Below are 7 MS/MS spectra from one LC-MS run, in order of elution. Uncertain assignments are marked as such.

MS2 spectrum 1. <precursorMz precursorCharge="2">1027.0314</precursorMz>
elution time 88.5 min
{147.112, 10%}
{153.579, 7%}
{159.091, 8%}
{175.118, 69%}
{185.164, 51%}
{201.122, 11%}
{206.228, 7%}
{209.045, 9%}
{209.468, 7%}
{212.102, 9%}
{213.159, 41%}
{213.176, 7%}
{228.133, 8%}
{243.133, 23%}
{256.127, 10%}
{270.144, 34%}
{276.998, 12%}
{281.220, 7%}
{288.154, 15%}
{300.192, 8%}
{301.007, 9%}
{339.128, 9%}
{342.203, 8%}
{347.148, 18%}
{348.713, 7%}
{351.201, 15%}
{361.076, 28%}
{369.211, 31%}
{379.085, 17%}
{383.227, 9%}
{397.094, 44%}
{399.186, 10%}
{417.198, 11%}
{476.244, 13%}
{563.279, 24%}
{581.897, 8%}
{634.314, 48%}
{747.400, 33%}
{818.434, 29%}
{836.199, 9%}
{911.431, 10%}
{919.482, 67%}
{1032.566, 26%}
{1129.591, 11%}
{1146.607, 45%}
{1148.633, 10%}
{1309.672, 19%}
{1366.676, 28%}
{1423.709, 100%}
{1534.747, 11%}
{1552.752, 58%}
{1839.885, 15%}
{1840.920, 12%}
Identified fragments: {"175.118": "y1", "476.244": "y4", "563.279": "y5", "634.314": "y6", "747.400": "y7", "818.434": "y8", "919.482": "y9", "1032.566": "y10", "1146.607": "y11", "1309.672": "y12", "1423.709": "y14", "1552.752": "y15", "1839.885": "y18", "213.159": "b2", "300.192": "b3", "1129.591": "y11-17", "1534.747": "y15-18", "369.211": "b4-18", "185.164": "a2", "201.122": "int SL", "228.133": "int NL", "243.133": "int LE", "270.144": "int SSL-18", "288.154": "int SSL", "417.198": "int SSLE"}
Sequences that fit:
* LVSSLEGGYNLTALASSVDR at M+1: 99%
Mods: none; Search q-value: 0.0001; Observed mass: 2052.048 Da (M+1 peak)

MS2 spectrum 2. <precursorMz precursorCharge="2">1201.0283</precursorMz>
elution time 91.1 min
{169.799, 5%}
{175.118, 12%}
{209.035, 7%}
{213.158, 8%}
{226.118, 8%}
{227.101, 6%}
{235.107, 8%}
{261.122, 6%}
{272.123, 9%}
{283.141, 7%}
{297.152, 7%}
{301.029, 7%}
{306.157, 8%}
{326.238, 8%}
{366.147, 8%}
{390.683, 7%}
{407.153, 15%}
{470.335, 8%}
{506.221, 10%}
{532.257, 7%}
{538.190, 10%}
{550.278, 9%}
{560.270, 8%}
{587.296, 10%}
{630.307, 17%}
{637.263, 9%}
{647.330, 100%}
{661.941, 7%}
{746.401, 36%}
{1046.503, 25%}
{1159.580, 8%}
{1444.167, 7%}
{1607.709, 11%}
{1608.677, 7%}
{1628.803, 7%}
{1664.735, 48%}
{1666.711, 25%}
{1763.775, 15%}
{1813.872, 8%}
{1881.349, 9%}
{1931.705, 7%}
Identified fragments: {"175.118": "y1", "306.157": "y2", "550.278": "y4", "647.330": "y5", "746.401": "y6", "1046.503": "y9", "1159.580": "y10", "1607.709": "y14", "1664.735": "y15", "272.123": "b3", "506.221": "b5", "637.263": "b6", "630.307": "y5-17", "235.107": "int YA", "366.147": "int YAM", "407.153": "int GDYA"}
Sequences that fit:
* VGDYAMVGGC[Carbamidomethyl]C[Carbamidomethyl]AIGQDVPPFMR at M+1: 99%
Mods: carbamidomethylation on C10 and carbamidomethylation on C11; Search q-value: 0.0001; Observed mass: 2400.042 Da (M+1 peak)

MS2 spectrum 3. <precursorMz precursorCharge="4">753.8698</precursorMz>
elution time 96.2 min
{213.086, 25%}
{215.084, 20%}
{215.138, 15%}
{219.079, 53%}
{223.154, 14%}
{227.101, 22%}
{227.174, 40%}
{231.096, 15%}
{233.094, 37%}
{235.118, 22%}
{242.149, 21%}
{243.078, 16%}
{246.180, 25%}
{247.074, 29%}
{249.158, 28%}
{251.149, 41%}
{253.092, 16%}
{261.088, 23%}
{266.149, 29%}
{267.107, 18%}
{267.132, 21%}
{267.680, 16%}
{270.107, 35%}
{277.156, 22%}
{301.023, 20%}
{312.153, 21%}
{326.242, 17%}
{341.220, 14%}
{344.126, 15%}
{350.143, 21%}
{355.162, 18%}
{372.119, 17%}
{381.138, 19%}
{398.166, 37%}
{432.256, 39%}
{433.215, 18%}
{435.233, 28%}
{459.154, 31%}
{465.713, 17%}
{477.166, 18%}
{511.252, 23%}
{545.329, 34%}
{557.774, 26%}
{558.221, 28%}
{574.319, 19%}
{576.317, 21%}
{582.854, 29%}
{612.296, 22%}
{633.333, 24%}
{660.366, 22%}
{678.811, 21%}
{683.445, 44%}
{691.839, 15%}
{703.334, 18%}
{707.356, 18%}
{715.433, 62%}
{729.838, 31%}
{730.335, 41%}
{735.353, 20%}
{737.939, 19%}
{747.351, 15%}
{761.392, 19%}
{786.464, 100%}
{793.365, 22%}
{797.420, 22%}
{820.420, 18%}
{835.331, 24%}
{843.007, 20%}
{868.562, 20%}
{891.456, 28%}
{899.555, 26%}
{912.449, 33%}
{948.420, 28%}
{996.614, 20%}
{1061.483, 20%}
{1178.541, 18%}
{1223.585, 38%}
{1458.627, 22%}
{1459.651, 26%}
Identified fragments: {"246.180": "y2", "545.329": "y5", "715.433": "y7", "786.464": "y8", "899.555": "y9", "582.854": "y12^2+", "261.088": "b2", "243.078": "b2-18", "372.119": "b3-18", "233.094": "a2"}
Sequences that fit:
* EMEPGDQILFYHSN[Deamidated]ADPPAIAGIAEVVK: 45%
* EMEPGDQILFYHSNADPPAIAGIAEVVK at M+1: 30%
* EMEPGDQ[Deamidated]ILFYHSNADPPAIAGIAEVVK: 15%
Observed mass: 3011.450 Da

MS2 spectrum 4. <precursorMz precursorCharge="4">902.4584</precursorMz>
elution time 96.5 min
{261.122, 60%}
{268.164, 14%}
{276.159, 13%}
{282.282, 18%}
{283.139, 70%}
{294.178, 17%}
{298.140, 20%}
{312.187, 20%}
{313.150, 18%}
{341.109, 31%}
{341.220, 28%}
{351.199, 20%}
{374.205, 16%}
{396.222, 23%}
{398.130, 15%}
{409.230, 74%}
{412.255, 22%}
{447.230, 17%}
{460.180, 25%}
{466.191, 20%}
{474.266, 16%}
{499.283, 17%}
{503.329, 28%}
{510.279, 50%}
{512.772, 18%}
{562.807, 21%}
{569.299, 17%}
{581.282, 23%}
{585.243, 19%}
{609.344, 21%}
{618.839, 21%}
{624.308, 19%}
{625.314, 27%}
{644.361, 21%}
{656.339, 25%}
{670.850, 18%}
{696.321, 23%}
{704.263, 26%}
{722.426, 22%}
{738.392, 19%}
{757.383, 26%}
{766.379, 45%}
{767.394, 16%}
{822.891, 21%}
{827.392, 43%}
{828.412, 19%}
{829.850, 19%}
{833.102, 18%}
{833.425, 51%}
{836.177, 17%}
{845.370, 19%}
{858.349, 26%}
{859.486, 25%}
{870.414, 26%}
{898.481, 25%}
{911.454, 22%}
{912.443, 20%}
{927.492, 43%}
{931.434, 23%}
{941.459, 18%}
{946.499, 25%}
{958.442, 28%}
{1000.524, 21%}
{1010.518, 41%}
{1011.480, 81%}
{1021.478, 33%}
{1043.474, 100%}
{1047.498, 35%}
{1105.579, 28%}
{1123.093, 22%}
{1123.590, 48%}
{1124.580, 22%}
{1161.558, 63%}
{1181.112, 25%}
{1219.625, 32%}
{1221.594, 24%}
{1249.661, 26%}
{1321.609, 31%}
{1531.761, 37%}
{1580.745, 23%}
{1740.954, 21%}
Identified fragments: {"409.230": "y3", "510.279": "y4", "609.344": "y5", "722.426": "y6", "859.486": "y7", "1219.625": "y10", "822.891": "y13^2+", "1043.474": "y17^2+", "341.220": "b3", "412.255": "b4", "499.283": "b5", "1010.518": "b10", "1123.590": "b11", "1011.480": "y17-64^2+", "1105.579": "b11-18", "268.164": "int PAV", "313.150": "int PQS", "396.222": "int AVPQ", "625.314": "int PAVDEI"}
Sequences that fit:
* VLQASPAVDEIILAVPQSEM[Oxidation]DYC[Carbamidomethyl]LSHLVTPHR at M+2: 90%
Mods: oxidation on M20 and carbamidomethylation on C23; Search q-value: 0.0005; Observed mass: 3605.804 Da (M+2 peak)

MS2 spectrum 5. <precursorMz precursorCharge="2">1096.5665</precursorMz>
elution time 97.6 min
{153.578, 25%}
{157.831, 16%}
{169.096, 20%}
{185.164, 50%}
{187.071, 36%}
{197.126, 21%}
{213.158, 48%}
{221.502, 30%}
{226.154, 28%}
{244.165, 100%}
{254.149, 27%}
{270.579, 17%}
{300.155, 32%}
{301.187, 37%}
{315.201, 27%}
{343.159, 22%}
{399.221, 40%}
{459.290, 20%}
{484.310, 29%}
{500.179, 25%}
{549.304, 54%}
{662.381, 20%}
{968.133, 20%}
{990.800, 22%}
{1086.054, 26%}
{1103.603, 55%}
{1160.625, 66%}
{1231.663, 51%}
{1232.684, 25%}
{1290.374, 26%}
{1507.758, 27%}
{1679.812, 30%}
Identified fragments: {"244.165": "y2", "315.201": "y3", "549.304": "y5", "662.381": "y6", "1103.603": "y11", "1160.625": "y12", "1231.663": "y13", "1507.758": "y15", "1679.812": "y17", "213.158": "b2", "399.221": "b4", "226.154": "y2-18", "185.164": "a2", "169.096": "int AP", "187.071": "int EG", "300.155": "int EGI", "343.159": "int GIGD"}
Sequences that fit:
* LVEGIGDFEAGPGSTVLSFAPK at M+1: 99%
Mods: none; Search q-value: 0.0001; Observed mass: 2191.118 Da (M+1 peak)

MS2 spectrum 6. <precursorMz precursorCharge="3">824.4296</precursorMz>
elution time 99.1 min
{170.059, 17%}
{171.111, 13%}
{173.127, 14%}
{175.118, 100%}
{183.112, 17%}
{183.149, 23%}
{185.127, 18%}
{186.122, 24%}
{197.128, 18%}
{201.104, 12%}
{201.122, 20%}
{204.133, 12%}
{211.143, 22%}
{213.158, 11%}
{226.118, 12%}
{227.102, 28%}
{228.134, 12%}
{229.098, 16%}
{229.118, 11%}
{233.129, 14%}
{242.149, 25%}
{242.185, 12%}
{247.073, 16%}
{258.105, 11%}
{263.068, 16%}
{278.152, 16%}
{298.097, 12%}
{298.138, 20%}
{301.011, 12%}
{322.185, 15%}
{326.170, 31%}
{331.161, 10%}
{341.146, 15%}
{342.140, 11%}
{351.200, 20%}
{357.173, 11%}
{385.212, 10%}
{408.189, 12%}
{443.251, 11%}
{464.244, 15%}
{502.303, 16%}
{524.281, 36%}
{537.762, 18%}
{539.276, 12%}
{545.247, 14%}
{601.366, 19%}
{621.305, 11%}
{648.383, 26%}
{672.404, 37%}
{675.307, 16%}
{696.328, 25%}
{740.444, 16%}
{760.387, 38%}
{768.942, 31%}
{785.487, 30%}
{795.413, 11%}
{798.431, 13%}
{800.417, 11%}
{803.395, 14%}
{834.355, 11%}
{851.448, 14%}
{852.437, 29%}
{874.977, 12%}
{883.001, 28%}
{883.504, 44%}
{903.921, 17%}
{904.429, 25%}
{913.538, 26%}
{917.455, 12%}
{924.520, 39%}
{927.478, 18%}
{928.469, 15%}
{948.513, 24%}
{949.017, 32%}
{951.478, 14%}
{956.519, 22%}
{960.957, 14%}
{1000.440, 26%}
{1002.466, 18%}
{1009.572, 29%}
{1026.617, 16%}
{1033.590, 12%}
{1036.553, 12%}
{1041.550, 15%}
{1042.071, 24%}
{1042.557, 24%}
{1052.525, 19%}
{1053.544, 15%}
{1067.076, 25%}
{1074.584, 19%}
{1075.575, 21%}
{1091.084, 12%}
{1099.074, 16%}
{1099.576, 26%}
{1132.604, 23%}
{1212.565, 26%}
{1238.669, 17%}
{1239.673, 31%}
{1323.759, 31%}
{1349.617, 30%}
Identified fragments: {"175.118": "y1", "502.303": "y4", "601.366": "y5", "672.404": "y6", "785.487": "y7", "913.538": "y8", "1026.617": "y9", "1323.759": "y12", "740.444": "y13^2+", "768.942": "y14^2+", "883.001": "y16^2+", "948.513": "y17^2+", "1033.590": "y19^2+", "800.417": "y22^3+", "1041.550": "b20^2+", "1091.084": "b21^2+", "226.118": "b3-64", "341.146": "b4-64", "298.138": "int PAE", "883.504": "y16^2+ iso1", "949.017": "y17^2+ iso1"}
Sequences that fit:
* AAM[Oxidation]DGLMDLGRPAEIQLAVLVDR at M+1: 80%
* AAMDGLM[Oxidation]DLGRPAEIQLAVLVDR at M+1: 20%
Observed mass: 2470.267 Da (M+1 peak)

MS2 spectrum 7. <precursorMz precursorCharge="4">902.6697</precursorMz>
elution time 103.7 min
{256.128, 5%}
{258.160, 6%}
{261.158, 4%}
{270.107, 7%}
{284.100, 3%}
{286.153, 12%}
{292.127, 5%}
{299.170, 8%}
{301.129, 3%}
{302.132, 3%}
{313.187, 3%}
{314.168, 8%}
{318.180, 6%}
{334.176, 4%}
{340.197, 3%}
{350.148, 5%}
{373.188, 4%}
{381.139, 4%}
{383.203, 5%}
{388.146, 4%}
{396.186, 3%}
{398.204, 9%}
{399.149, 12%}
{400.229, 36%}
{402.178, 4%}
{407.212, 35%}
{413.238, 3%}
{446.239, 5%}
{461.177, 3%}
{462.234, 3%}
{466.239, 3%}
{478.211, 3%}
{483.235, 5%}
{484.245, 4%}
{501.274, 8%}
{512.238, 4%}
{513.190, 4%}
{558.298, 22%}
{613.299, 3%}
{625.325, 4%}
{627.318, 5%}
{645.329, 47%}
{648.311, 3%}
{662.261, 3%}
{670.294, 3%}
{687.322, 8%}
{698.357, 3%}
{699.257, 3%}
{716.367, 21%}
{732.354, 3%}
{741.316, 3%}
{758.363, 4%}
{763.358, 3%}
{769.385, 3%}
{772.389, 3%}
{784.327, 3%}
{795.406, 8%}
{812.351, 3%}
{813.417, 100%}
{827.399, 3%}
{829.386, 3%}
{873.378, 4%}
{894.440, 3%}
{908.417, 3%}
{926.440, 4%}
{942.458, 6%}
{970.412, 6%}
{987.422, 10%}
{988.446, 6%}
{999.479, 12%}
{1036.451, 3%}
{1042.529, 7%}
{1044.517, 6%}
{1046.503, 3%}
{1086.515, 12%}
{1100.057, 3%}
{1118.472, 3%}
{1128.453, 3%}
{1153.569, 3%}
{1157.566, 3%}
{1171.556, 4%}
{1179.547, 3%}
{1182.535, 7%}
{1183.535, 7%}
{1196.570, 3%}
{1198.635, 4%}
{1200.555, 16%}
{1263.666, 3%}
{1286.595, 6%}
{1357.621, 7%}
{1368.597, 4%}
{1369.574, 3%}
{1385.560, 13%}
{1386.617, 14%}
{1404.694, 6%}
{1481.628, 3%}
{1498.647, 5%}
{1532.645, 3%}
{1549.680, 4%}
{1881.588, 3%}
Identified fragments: {"400.229": "y4", "501.274": "y5", "558.298": "y6", "645.329": "y7", "716.367": "y8", "813.417": "y9", "407.212": "y9^2+", "942.458": "y10", "999.479": "y11", "1086.515": "y12", "1200.555": "y13", "1386.617": "y14", "1549.680": "y15", "286.153": "b2", "373.188": "b3", "687.322": "b5", "758.363": "b6", "873.378": "b7", "987.422": "b8", "1385.560": "b12", "1498.647": "b13", "383.203": "y4-17", "484.245": "y5-17", "627.318": "y7-18", "314.168": "y7-18^2+", "698.357": "y8-18", "795.406": "y9-18", "398.204": "y9-18^2+", "1182.535": "y13-18", "1183.535": "y13-17", "483.235": "b4-18", "670.294": "b5-17", "970.412": "b8-17", "1481.628": "b13-17", "258.160": "a2", "256.128": "int PAS", "261.158": "int LF", "270.107": "int PDG", "292.127": "int QY", "299.170": "int GIQ", "301.129": "int WN", "318.180": "int LFG", "350.148": "int YW", "388.146": "int NSGE", "399.149": "int PDGE", "402.178": "int WSQ", "413.238": "int GELL", "446.239": "int FGIQ", "462.234": "int GIQY"}
Sequences that fit:
* VWSQWADNPDGELLFGIQYWNSGEPASGTPAGR at M+2: 98%
Mods: none; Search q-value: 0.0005; Observed mass: 3606.650 Da (M+2 peak)

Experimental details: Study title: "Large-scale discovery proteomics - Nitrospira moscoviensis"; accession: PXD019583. The analysed material came from Nitrospira moscoviensis. Conditions of this sample: run type: fraction series; strain: M-1; genome: NZ_CP011801.1; material: cells; medium: NOB mineral salts medium with nitrite; setting: membrane bioreactor, steady state; extract: soluble protein fraction, high pH reversed-phase fractionated; fraction: high pH fraction 6. The digestion used trypsin. These spectra were measured on Q Exactive.